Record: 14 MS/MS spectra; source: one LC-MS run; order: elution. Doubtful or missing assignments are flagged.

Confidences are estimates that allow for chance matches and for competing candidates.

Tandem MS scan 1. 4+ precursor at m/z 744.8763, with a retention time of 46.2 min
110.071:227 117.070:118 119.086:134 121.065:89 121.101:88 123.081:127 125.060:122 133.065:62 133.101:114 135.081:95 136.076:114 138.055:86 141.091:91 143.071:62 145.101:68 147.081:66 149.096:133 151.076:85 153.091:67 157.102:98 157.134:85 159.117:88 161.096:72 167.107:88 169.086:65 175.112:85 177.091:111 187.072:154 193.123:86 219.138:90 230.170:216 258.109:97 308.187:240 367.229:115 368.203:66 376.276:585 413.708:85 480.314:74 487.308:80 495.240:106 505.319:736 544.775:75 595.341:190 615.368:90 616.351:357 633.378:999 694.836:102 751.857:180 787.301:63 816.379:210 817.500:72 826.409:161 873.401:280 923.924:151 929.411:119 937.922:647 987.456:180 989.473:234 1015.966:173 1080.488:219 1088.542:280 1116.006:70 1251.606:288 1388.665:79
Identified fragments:
110.071,immonium H
136.076,immonium Y
187.072,int. GE
230.170,tag ion
258.109,int. QE
308.187,y3-H2O++
367.229,b1
376.276,y1
413.708,b5++
480.314,b2
487.308,y2-H2O
495.240,b6++
505.319,y2
544.775,b7++
595.341,b3
615.368,y3-H2O
633.378,y3
694.836,b9++
751.857,b10++
816.379,b11++
817.500,y5
826.409,b5
873.401,b12++
929.411,b13-NH3++
937.922,b13++
987.456,b14++
989.473,b6
1015.966,b15++
1080.488,b16++
1088.542,b7
1116.006,b17++
1251.606,b8
1388.665,b9
Candidate: (+229.16)-HIDC(+57.02)AYVYHNENEVGEAIQEK(+229.16)
Match confidence: confident
Formula: C124[13C]8H200N32[15N]2O42S

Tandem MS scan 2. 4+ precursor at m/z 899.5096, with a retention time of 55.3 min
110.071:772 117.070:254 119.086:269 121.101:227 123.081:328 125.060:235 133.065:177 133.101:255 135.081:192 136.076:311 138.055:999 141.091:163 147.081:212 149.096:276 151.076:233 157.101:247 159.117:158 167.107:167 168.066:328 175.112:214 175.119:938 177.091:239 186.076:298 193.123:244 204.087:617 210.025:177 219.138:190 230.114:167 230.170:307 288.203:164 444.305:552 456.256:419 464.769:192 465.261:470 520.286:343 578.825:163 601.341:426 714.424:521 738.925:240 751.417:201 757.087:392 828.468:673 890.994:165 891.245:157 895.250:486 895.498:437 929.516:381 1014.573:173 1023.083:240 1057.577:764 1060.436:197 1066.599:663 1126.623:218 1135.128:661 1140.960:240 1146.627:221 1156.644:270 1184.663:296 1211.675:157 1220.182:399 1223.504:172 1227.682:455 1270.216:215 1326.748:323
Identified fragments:
110.071,immonium H
175.119,y1
230.114,int. TQ
230.170,tag ion
444.305,y3
601.341,b3
714.424,b4
757.087,y17+++
828.468,b5
895.250,p-NH3++++
895.498,p-NH3++++ isotope
929.516,b6
1014.573,y15-NH3++
1023.083,y15++
1057.577,b7
1066.599,y16++
1126.623,y17-NH3++
1135.128,y17++
1140.960,b26+++
1156.644,b8
1184.663,y18++
1211.675,y19-NH3++
1220.182,y19++
1227.682,b9
1326.748,b10
Candidate: (+229.16)-IEELNTQVAVHSEQIQISK(+229.16)TEVTDLRR
Match confidence: probable
Formula: C149[13C]8H266N42[15N]2O51

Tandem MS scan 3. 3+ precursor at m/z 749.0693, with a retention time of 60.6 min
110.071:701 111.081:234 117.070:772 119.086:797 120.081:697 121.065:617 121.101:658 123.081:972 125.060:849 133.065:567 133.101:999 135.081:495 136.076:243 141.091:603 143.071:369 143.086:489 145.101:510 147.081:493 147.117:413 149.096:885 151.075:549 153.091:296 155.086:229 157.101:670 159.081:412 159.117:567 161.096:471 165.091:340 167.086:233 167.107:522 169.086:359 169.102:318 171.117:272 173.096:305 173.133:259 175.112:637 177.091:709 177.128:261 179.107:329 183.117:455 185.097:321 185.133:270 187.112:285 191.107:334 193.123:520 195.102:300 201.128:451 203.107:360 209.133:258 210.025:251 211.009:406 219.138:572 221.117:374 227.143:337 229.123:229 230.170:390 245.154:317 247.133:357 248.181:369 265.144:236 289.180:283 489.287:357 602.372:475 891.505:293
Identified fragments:
120.081,immonium F
230.170,tag ion
489.287,b3
602.372,b4
891.505,y7
Candidate: (+229.16)-ASTIFSTGSDSAFQVTQIR
Match confidence: possible

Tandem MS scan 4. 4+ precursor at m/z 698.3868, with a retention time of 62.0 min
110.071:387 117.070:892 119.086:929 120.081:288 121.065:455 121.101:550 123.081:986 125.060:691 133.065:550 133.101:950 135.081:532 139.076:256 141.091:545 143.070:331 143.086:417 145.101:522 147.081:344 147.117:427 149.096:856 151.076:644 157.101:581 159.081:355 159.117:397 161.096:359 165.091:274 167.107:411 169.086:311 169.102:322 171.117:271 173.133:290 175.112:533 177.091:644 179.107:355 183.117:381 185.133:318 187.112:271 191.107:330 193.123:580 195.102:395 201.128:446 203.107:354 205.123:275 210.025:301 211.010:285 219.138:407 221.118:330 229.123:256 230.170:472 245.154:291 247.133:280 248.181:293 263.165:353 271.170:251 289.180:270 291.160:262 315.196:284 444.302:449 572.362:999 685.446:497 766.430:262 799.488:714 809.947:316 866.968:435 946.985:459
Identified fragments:
230.170,tag ion
444.302,b2
572.362,b3
685.446,b4
766.430,y11++
799.488,b5
809.947,y12++
866.968,y13++
946.985,y14++
Candidate: (+229.16)-TIQLNVC(+57.02)NSEEVEK(+229.16)AVETIR
Match confidence: probable
Formula: C113[13C]8H206N30[15N]2O40S

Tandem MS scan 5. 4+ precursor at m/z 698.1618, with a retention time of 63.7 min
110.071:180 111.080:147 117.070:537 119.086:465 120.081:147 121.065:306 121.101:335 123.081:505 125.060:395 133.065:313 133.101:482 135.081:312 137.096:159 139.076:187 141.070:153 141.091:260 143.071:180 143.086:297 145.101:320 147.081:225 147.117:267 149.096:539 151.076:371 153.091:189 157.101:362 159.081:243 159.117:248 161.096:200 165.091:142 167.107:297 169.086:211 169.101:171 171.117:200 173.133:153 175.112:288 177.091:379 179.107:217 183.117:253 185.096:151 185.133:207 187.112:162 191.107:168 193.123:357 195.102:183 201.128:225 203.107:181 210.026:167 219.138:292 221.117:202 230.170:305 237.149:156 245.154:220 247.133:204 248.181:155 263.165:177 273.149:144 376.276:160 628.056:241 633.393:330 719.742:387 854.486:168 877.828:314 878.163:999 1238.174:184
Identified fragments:
230.170,tag ion
376.276,y1
628.056,b13+++
633.393,y3
719.742,b15+++
Candidate: (+229.16)-GLLNAIVIRETK(+229.16)DC(+57.02)DAWK(+229.16)
Match confidence: possible

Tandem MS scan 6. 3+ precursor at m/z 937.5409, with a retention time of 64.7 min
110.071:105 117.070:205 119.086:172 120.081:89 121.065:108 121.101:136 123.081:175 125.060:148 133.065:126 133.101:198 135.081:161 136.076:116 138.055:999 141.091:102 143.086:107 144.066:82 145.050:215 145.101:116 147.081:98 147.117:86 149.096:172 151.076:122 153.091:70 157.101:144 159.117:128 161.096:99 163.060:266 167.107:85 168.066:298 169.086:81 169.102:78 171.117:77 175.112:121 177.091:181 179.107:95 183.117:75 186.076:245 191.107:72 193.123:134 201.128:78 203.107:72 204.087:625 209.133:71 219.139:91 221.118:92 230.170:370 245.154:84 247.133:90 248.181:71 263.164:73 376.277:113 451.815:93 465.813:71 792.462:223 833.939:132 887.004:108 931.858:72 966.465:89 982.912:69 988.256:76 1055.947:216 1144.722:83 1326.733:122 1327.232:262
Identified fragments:
120.081,immonium F
230.170,tag ion
376.277,y1
833.939,y11++
887.004,b11++
931.858,p-NH3+++
1144.722,b6
Candidate: (+229.16)-IMVVK(+229.16)DVEREDIEFIC(+57.02)K(+229.16)
Match confidence: possible

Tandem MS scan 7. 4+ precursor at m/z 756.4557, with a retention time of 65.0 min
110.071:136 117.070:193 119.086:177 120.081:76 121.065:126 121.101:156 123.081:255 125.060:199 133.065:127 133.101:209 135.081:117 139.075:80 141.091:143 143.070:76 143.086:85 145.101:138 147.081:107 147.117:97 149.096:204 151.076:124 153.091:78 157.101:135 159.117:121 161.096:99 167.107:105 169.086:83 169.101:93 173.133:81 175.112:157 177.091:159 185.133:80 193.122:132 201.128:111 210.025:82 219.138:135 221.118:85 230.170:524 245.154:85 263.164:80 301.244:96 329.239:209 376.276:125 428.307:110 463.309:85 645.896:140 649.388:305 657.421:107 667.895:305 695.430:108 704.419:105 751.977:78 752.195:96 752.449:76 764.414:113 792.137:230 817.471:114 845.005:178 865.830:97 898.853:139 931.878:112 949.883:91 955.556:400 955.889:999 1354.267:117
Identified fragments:
120.081,immonium F
230.170,tag ion
301.244,a1
329.239,b1
376.276,y1
428.307,b2
463.309,y2
645.896,b7++
649.388,y3
667.895,y7++
695.430,b8++
704.419,b4
751.977,b9++
752.195,p-NH3++++
752.449,p-NH3++++ isotope
764.414,y4
792.137,b15+++
817.471,y10++
845.005,b11++
865.830,y16+++
898.853,y17+++
Candidate: (+229.16)-VVFEQTK(+229.16)VIADNVK(+229.16)DWSK(+229.16)
Match confidence: confident
Formula: C128[13C]16H232N28[15N]4O37

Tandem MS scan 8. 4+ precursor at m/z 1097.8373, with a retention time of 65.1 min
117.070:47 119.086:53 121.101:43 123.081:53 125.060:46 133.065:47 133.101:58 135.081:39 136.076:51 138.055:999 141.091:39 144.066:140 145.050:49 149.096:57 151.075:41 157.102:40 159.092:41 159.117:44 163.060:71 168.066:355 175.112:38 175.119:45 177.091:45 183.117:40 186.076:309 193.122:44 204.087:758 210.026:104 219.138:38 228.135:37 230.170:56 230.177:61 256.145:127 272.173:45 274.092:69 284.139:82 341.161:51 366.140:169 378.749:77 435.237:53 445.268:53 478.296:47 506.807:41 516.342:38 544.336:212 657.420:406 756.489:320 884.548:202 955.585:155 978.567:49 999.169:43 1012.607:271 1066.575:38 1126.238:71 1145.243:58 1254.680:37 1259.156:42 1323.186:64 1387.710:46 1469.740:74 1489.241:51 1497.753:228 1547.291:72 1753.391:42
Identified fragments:
136.076,immonium Y
159.092,immonium W
175.119,y1
230.170,tag ion
272.173,y2
341.161,int. GPW
435.237,y3
445.268,b3
516.342,a4
544.336,b4
657.420,b5
756.489,b6
884.548,b7
955.585,b8
978.567,y6
1012.607,b9
1126.238,y24+++
1145.243,y25+++
1254.680,y8
1259.156,y17++
1323.186,y18++
1387.710,y19++
1489.241,y21-NH3++
1497.753,y21++
1547.291,y22++
Candidate: (+229.16)-AGSVLVQAGPWVGYEQANC(+57.02)K(+229.16)GEQFVFEK(+229.16)GEYPR
Match confidence: confident
Formula: C191[13C]12H306N47[15N]3O56S

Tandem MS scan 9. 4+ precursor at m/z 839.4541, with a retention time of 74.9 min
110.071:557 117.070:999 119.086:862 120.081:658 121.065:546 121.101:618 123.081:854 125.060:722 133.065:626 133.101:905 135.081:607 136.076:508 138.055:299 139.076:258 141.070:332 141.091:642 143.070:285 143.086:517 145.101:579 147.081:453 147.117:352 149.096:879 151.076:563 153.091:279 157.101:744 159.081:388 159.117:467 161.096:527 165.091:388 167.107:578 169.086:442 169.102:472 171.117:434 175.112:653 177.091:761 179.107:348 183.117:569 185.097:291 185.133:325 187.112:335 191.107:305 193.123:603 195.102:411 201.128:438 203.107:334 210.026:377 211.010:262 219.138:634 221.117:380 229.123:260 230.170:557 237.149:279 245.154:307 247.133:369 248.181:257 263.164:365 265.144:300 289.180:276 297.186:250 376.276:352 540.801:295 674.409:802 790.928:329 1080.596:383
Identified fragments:
120.081,immonium F
136.076,immonium Y
230.170,tag ion
376.276,y1
674.409,b4
790.928,y11++
Candidate: (+229.16)-LSPFPFSIDQEGNIYVTQALDREEK(+229.16)
Match confidence: possible

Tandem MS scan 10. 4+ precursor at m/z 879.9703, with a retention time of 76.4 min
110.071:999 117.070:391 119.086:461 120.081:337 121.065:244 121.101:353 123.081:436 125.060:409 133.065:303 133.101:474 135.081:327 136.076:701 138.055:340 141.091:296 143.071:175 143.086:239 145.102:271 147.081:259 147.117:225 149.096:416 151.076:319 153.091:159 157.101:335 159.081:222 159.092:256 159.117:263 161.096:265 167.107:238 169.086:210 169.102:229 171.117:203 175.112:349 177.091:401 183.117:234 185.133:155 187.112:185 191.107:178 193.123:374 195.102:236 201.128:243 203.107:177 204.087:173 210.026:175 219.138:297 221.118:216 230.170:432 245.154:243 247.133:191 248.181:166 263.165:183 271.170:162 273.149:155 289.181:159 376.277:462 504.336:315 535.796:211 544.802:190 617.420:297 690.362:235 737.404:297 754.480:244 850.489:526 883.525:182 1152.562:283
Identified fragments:
110.071,immonium H
136.076,immonium Y
159.092,immonium W
230.170,tag ion
376.277,y1
504.336,y2
535.796,b8-H2O++
544.802,b8++
617.420,y3
690.362,b10++
737.404,b5
754.480,y4
850.489,b6
883.525,y5
Candidate: (+229.16)-GLSSYLHTYQYSNTVYLDLWEHLQK(+229.16)
Match confidence: probable
Formula: C158[13C]8H244N36[15N]2O46

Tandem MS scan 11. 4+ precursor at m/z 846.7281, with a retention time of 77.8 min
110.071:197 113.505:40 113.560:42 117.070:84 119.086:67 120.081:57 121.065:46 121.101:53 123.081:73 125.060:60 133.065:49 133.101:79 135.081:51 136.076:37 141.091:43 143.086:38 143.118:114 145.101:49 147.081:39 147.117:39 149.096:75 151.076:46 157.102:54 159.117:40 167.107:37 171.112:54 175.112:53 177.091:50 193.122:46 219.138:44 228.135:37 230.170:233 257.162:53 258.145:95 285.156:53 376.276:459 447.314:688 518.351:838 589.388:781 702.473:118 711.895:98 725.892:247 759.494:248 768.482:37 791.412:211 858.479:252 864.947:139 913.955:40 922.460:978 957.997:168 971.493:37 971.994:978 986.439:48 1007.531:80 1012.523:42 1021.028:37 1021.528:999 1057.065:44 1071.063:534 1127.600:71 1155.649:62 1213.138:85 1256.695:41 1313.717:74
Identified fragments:
110.071,immonium H
120.081,immonium F
143.118,int. IG-CO
171.112,int. IG
228.135,int. IGG
230.170,tag ion
258.145,int. GIS
285.156,int. IGGG
376.276,y1
447.314,y2
518.351,y3
589.388,y4
702.473,y5
725.892,b11++
759.494,y6
791.412,b12++
858.479,b5
864.947,b13++
913.955,b14-NH3++
922.460,b14++
971.994,b15++
1012.523,b16-H2O++
1021.528,b16++
1071.063,b17++
1127.600,b18++
1155.649,b8
1213.138,b21++
1256.695,b9
1313.717,b10
Candidate: (+42.01)-TDLEK(+229.16)PSITGHMFDVVVIGGGISGLAAAK(+229.16)
Match confidence: confident
Formula: C146[13C]8H253N35[15N]2O45S

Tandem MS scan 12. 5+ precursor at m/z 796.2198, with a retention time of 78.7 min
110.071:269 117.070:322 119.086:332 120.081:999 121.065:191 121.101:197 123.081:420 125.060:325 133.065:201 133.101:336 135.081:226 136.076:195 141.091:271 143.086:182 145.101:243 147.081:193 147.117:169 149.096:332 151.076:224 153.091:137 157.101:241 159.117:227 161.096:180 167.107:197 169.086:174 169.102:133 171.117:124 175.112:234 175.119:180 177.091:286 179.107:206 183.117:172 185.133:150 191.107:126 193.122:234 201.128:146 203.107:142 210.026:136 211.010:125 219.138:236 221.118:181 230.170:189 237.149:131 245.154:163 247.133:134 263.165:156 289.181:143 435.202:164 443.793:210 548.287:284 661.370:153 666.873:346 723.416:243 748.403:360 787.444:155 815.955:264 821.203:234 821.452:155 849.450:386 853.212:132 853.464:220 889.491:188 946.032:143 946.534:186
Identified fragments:
110.071,immonium H
120.081,immonium F
175.119,y1
230.170,tag ion
435.202,y3
443.793,b4++
548.287,y4
661.370,y5
666.873,b8++
723.416,b9++
748.403,y6
787.444,b10++
815.955,b11++
849.450,y7
889.491,b12++
946.032,b13++
946.534,b13++ isotope
Candidate: (+229.16)-K(+229.16)LADQC(+57.02)TGLQGFLVFHSFGGGTGSGFTSLLMER
Match confidence: probable
Formula: C172[13C]8H280N44[15N]2O51S2

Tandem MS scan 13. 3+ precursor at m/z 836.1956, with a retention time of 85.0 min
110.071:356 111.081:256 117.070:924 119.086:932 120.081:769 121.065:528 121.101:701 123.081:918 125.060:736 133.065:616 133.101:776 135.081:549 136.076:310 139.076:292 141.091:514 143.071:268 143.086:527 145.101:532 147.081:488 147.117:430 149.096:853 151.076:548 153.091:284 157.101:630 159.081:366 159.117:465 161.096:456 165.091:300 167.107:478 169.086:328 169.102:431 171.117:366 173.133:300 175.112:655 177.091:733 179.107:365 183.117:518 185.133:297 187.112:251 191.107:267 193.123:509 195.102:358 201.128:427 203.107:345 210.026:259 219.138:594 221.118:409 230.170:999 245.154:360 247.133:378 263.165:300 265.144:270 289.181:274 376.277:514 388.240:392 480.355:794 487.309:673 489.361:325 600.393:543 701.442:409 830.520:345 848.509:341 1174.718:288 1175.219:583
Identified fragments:
120.081,immonium F
230.170,tag ion
376.277,y1
388.240,b2
480.355,y4++
487.309,b3
489.361,y2
600.393,b4
701.442,b5
830.520,p-NH3+++
848.509,b6
Candidate: (+229.16)-SAVITFVETGVVDK(+229.16)ILK(+229.16)
Match confidence: confident
Formula: C108[13C]12H203N22[15N]3O31

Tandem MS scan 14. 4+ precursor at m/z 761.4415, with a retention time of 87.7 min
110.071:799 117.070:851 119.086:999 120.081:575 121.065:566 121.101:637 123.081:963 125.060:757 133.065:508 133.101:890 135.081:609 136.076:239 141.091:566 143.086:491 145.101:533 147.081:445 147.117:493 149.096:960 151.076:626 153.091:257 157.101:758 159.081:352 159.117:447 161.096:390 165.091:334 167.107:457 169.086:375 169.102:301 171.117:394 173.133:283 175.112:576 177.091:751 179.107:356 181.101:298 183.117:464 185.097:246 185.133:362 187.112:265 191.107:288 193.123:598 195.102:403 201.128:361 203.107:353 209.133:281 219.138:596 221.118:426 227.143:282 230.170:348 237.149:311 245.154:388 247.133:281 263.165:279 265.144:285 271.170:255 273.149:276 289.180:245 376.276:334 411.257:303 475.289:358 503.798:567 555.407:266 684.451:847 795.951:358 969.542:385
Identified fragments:
110.071,immonium H
120.081,immonium F
230.170,tag ion
411.257,b5++
475.289,b6++
503.798,b7++
555.407,b3
684.451,b4
795.951,y12++
969.542,y15++
Candidate: (+229.16)-LLVEHQGVSFLLAEMAMK(+229.16)VELAR
Match confidence: probable
Formula: C132[13C]8H234N32[15N]2O36S2

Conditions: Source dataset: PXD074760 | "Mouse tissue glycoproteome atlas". Organism(s): Mus musculus. Sample conditions: strain: C57BL/6N; material: small intestine; extract: glycopeptide enriched (ZIC-HILIC); sex: 5 male and 5 female mice plus pooled reference in one TMT set. The peptides come from proteins digested with trypsin. The instrument was Orbitrap Exploris 240, and the fragmentation method was HCD.